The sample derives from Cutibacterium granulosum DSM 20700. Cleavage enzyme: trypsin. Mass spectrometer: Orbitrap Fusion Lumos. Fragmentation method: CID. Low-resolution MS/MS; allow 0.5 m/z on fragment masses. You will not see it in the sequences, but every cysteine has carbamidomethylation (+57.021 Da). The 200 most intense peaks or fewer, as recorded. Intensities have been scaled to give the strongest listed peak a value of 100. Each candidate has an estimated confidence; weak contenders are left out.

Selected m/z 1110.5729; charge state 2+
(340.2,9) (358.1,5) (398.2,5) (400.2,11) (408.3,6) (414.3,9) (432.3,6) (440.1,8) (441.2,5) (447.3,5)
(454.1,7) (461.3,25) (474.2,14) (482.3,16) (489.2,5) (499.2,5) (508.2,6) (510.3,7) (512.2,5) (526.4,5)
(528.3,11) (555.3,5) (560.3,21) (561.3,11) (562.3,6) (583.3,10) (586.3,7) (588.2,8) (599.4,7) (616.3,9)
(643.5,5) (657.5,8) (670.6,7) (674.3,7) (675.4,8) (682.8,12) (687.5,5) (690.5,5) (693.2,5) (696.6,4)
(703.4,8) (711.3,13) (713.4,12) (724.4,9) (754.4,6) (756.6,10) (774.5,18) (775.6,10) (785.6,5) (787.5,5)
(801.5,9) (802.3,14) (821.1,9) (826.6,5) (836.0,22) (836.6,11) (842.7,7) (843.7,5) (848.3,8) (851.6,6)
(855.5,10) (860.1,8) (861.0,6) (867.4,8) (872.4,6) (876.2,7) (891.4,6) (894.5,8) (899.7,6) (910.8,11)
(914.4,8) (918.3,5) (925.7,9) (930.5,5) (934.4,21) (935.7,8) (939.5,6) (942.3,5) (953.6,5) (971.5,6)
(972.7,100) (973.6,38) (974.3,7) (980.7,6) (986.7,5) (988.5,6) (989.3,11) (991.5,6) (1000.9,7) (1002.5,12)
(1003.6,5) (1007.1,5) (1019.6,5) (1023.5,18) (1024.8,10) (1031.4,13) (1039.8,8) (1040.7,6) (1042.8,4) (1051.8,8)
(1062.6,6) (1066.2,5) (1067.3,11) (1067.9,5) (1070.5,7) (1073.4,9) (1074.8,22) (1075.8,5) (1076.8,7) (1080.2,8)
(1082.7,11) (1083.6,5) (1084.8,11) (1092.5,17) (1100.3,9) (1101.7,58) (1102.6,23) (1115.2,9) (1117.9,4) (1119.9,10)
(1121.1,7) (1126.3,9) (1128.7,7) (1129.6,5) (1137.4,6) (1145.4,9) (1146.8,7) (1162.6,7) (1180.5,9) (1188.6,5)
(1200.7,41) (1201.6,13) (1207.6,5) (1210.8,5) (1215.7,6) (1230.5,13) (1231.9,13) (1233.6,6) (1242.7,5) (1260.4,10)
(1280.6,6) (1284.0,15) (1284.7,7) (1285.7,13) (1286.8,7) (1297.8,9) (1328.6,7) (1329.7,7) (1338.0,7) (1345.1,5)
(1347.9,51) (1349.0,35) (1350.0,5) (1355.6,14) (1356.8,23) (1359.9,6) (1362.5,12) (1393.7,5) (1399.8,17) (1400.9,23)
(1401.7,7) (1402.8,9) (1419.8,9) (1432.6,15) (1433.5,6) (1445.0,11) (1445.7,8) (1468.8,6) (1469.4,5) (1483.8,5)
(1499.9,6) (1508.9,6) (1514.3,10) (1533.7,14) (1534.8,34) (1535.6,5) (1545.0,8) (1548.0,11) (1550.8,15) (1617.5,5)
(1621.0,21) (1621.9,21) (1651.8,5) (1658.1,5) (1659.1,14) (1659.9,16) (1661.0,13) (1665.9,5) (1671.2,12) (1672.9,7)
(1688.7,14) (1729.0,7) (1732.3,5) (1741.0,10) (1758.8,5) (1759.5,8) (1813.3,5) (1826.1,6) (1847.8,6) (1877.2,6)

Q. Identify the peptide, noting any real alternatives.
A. AASQELSWFVEPYLAQKPR - confident, 99%

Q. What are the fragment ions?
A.
* 340.2 = b_4-H2O
* 400.2 = y_3
* 528.3 = y_4
* 583.3 = b_6-NH3
* 599.4 = y_5
* 687.5 = b_7
* 855.5 = b_8-H2O
* 972.7 = y_8
* 973.6 = y_8 iso1
* 1002.5 = b_9-H2O
* 1200.7 = y_10
* 1201.6 = y_10 iso1
* 1347.9 = y_11
* 1349.0 = y_11 iso1
* 1508.9 = b_13
* 1621.0 = y_13

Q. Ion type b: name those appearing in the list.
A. b7 and b13.